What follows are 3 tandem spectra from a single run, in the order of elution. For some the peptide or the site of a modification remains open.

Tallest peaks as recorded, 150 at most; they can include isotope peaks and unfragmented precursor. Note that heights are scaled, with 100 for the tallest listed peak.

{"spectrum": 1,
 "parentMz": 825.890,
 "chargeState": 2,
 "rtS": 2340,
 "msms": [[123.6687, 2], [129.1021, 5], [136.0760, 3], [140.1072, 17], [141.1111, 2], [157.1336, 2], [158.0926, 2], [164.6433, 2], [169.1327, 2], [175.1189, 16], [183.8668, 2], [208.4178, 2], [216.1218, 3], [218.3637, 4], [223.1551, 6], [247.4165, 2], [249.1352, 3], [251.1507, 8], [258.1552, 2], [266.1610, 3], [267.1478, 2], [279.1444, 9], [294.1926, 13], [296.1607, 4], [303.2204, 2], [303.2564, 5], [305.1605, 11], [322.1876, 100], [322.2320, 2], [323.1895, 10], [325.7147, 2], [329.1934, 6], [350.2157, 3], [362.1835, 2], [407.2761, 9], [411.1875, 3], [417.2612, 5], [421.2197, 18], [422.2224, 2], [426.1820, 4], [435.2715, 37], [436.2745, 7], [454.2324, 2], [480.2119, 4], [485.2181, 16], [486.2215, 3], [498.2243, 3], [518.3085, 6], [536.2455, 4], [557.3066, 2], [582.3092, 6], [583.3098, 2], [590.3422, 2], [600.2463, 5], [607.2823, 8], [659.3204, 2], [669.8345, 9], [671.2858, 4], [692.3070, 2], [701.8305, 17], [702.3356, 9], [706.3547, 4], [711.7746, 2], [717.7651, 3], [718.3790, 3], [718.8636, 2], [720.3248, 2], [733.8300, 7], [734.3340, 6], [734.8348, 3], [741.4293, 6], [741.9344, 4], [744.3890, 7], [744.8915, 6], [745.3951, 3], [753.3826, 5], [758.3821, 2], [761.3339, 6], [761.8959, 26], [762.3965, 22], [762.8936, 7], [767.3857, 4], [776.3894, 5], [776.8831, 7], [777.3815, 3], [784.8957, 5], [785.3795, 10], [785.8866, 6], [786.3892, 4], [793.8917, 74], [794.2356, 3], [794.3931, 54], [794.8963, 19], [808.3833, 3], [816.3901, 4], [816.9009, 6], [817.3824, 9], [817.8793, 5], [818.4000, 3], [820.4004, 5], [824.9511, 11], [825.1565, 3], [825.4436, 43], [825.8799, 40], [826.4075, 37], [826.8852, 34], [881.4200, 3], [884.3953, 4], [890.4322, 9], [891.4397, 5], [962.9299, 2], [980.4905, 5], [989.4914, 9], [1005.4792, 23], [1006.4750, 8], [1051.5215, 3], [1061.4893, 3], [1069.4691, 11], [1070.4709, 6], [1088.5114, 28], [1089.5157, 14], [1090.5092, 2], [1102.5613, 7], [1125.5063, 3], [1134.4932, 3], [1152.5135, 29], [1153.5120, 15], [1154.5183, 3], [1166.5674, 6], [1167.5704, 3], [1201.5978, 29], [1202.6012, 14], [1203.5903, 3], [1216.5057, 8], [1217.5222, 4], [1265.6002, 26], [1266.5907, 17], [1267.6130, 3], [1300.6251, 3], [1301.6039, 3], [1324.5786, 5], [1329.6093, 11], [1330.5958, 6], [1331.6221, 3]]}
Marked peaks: none made
Top candidate: no peptide assigned

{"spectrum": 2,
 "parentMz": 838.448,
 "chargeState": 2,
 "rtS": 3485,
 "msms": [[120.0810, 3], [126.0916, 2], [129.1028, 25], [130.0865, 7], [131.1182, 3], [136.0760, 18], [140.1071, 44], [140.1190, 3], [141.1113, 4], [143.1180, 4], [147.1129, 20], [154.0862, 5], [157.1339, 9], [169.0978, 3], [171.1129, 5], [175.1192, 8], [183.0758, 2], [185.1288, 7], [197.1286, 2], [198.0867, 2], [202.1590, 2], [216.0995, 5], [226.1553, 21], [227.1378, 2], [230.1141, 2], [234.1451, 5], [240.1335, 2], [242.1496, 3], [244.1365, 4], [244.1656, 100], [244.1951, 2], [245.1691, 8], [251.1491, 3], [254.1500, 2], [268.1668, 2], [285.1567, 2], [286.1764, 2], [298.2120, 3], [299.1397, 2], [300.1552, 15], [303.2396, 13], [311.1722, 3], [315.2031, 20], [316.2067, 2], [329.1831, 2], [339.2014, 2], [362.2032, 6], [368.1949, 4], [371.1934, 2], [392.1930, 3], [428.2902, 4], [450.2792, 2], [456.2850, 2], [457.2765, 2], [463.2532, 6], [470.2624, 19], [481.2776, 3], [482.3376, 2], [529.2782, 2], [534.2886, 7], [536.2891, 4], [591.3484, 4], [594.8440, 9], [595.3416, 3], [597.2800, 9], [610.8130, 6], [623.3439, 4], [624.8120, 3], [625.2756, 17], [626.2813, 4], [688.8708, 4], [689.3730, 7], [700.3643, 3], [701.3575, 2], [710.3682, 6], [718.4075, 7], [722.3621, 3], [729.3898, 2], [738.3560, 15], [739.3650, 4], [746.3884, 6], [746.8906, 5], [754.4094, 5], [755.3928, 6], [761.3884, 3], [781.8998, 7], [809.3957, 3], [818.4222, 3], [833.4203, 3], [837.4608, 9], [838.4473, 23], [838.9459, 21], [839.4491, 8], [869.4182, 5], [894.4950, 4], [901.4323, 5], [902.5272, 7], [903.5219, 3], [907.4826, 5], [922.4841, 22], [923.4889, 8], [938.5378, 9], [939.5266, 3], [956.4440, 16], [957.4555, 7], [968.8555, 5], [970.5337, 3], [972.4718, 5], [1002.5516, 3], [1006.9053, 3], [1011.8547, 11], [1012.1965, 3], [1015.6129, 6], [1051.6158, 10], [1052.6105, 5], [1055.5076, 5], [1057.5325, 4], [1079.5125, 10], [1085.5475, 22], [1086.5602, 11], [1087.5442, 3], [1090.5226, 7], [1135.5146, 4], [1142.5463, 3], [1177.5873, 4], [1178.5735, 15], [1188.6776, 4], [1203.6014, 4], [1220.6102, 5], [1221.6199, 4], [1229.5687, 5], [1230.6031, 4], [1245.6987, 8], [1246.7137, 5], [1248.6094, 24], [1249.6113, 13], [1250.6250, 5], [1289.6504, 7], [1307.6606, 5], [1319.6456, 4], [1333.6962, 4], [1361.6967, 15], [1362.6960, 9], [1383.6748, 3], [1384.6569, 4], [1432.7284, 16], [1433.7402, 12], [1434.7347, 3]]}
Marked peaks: y1 +K (147.1129), y2 +P (244.1656), y3 +A (315.2031), y4 +L (428.2902), y5 +Y (591.3484), y6 +Y (754.4094), y7 +K[+56.0262] (938.5378), y8 +L (1051.6158), y9 +H (1188.6776), y9²⁺ (594.8440), y10 +G (1245.6987), y10²⁺ (623.3439), y11²⁺ +M (688.8708), y12²⁺ +D (746.3884), y13²⁺ +A (781.8998), b2 +IA (185.1288), b3 +D (300.1552), b6 +MGH (625.2756), b7 +L (738.3560), b8 +K[+56.0262] (922.4841), b9 +Y (1085.5475), b10 +Y (1248.6094), b10²⁺ (624.8120), b11 +L (1361.6967), b12 +A (1432.7284), y1-H2O (129.1028), y1-NH3 (130.0865), y2-H2O (226.1553), y2-NH3 (227.1378), b10-H2O (1230.6031), a2 (157.1339), a6 (597.2800), a7 (710.3682), a10 (1220.6102), a11 (1333.6962), p²⁺ (838.4473), internal-AP (169.0978), internal-HL (251.1491), internal-LK[+56.0262] (298.2120), Y immonium (136.0760), y2 M+1 (245.1691), y3 M+1 (316.2067), y9²⁺ M+1 (595.3416), b6 M+1 (626.2813), y11²⁺ M+1 (689.3730), b7 M+1 (739.3650), y12²⁺ M+1 (746.8906), p²⁺ M+1 (838.9459), p²⁺ M+2 (839.4491), b8 M+1 (923.4889), y8 M+1 (1052.6105), b9 M+1 (1086.5602), a10 M+1 (1221.6199), b10 M+1 (1249.6113), b10 M+2 (1250.6250), b11 M+1 (1362.6960), b12 M+1 (1433.7402), b12 M+2 (1434.7347)
Top candidate: IADMGHLK[+56.0262]YYLAPK
Match confidence: 0.90
Alternatives: none
Molecular formula: C79H122N18O20S
Calculated monoisotopic mass: 1674.8803 Da
Backbone bonds with an ion: 13 of 13
Order not fixed by the main ion series: none

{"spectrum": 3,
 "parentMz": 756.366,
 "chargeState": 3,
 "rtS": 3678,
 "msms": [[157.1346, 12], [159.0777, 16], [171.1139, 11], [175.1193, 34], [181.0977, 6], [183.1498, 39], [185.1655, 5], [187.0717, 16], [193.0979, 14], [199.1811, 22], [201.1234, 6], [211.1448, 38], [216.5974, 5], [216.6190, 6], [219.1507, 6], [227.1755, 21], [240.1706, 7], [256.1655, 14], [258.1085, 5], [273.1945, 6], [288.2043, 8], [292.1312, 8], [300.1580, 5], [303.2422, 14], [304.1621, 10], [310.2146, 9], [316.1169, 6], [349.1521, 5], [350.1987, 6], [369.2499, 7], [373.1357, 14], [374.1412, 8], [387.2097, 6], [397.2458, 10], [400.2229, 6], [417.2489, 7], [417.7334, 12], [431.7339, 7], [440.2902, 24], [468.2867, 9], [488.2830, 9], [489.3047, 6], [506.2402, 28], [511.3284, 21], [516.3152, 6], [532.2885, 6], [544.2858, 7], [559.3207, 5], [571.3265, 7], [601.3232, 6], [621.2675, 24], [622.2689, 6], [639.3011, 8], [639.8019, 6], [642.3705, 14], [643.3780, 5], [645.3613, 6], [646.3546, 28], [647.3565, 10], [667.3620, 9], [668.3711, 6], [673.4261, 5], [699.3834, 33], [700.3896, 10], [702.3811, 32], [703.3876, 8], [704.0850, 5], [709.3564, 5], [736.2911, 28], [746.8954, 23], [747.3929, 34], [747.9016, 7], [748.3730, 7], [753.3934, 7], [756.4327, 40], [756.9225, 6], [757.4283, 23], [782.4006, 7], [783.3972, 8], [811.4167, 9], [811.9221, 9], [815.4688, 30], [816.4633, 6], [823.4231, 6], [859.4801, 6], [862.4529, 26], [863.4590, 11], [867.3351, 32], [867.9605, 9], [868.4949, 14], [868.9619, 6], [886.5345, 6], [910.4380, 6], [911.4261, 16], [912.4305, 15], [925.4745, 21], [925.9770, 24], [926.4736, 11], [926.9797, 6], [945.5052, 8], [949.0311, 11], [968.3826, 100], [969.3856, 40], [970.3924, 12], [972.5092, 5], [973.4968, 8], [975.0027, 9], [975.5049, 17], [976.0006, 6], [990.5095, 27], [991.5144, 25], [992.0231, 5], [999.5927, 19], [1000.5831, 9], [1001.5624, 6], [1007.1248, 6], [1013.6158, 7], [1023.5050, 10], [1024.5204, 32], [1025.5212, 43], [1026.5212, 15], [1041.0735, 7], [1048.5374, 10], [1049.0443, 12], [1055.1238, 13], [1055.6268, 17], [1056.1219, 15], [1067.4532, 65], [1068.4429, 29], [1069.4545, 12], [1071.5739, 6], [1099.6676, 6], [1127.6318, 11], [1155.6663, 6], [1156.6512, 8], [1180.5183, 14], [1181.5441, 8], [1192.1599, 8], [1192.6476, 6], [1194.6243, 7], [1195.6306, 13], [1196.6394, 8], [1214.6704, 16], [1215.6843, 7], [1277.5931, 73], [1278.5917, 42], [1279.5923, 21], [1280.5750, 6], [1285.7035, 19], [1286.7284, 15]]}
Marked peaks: y1 +R (175.1193), y2 +E (304.1621), y4 +AM (506.2402), y5 +D (621.2675), y6 +D (736.2911), y7 +M (867.3351), y8 +T (968.3826), y9 +V (1067.4532), y10 +L (1180.5183), y11 +P (1277.5931), y11²⁺ (639.3011), b2 +AK[+56.0262] (256.1655), b3 +K[+56.0262] (440.2902), b4 +A (511.3284), b5 +M (642.3705), b6 +G (699.3834), b6²⁺ (350.1987), b7 +Y (862.4529), b7²⁺ (431.7339), b8 +Q (990.5095), b9²⁺ +P (544.2858), b8-H2O (972.5092), b8-NH3 (973.4968), internal-PLV (310.2146), internal-GYQ (349.1521), internal-K[+56.0262]AM (387.2097), internal-K[+56.0262]K[+56.0262]AM (571.3265), y5 M+1 (622.2689), y11²⁺ M+1 (639.8019), b5 M+1 (643.3780), b6 M+1 (700.3896), b7 M+1 (863.4590), y8 M+1 (969.3856), y8 M+2 (970.3924), b8 M+1 (991.5144), y11 M+1 (1278.5917), y11 M+2 (1279.5923)
Top candidate: AK[+56.0262]K[+56.0262]AMGYQPLVTMDDAMER
Match confidence: 0.80
Alternatives: anything else 0.20

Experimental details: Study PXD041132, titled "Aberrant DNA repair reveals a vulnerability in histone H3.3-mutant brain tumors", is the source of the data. The sample under study is from Homo sapiens. Sample conditions: strain: U2OS; material: cells (histone gel bands from total extract). The protein sample was treated with trypsin for digestion. The peptide ions were fragmented by HCD; the mass spectrometer was Q Exactive HF.